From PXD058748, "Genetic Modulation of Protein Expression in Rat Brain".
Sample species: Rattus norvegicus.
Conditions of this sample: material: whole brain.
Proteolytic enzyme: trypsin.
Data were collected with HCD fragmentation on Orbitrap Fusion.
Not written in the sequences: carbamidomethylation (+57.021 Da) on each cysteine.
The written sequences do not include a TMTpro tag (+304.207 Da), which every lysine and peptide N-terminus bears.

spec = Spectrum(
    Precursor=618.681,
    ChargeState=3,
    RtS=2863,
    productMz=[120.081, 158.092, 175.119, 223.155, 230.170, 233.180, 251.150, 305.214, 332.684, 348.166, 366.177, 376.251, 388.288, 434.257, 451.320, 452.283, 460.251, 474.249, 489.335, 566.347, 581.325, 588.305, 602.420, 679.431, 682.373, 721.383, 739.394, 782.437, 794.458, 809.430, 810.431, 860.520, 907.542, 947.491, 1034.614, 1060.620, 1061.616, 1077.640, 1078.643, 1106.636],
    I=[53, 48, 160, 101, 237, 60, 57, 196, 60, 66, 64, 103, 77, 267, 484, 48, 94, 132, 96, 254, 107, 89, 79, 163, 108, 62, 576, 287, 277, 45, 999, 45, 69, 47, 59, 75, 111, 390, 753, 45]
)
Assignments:
451.320,y1 +K
566.347,y2 +D
679.431,y3 +I
794.458,y4 +D
907.542,y5 +I
434.257,b1 +E
581.325,b2 +F
682.373,b3 +T
739.394,b4 +G
810.431,b5 +A
947.491,b6 +H
474.249,b6²⁺
588.305,b8²⁺ +ID
721.383,b4-H2O
782.437,a5
223.155,int(HI-CO)
251.150,int(HI)
366.177,int(HID)
120.081,immonium F
305.214,whole tag
Candidate: EFTGAHIDIDK
Estimated probability: 99%
Competing matches: none in contention
Mods: only the fixed ones | Formula: C71[13C]14H134N16[15N]4O25 | Calculated monoisotopic mass: 1853.0180 Da | Matched intensity: 62% | From protein: Ankyrin repeat domain-containing protein 17 (Ankrd17, A0A8I6AAR9) | Position in protein: 1763-1773 | Neutral mass: 1853.021 Da | Order taken from the database: none